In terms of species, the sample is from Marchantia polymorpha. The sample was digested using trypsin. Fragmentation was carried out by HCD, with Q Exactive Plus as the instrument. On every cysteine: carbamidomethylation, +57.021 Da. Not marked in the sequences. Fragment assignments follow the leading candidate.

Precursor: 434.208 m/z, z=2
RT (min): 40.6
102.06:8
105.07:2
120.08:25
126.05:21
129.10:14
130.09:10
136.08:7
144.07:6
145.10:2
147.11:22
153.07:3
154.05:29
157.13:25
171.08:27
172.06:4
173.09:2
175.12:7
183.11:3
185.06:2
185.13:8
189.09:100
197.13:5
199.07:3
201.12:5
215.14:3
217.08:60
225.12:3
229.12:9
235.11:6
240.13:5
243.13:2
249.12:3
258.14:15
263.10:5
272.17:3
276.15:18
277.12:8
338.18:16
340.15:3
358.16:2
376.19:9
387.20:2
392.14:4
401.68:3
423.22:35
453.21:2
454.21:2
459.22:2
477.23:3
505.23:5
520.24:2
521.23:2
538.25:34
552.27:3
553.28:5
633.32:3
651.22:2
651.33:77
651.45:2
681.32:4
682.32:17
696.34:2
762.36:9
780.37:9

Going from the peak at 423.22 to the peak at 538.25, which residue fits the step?
Between the peaks lies a gap of 115.03, matching aspartate (D), for which the residue mass is 115.03.

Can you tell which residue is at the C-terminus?
Lysine, K.

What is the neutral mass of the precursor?
Multiplying (m/z − 1.00728) by 2 gives a neutral mass of 866.401 Da.

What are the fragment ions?
- y1, 147.11
- y2, 276.15
- y3, 423.22
- y4, 538.25
- y5, 651.33
- y6, 780.37
- b2, 217.08
- y1-H2O, 129.10
- y1-NH3, 130.09
- y2-H2O, 258.14
- y4-H2O, 520.24
- y4-NH3, 521.23
- y5-H2O, 633.32
- y6-H2O, 762.36
- b2-H2O, 199.07
- a2, 189.09
- int LD-CO, 201.12
- int EL-CO, 215.14
- int EL-H2O, 225.12
- int LD, 229.12
- int DF-CO, 235.11
- int EL, 243.13
- int FE-CO, 249.12
- int DF, 263.10
- int FE, 277.12
- int ELD-H2O, 340.15
- int ELD, 358.16
- int LDF, 376.19
- int DFE, 392.14
- int ELDF, 505.23
- immonium E, 102.06
- immonium F, 120.08

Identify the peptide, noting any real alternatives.
SELDFEK [almost certain]

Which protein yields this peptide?
aspartate--tRNA ligase (Mp_4g09670, A0AAF6B867), residues 200 to 206; the same sequence is also encoded elsewhere (other genes: 1).

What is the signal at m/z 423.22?
m/z 423.22 = y3; the last 3 residues (FEK), charge 1+.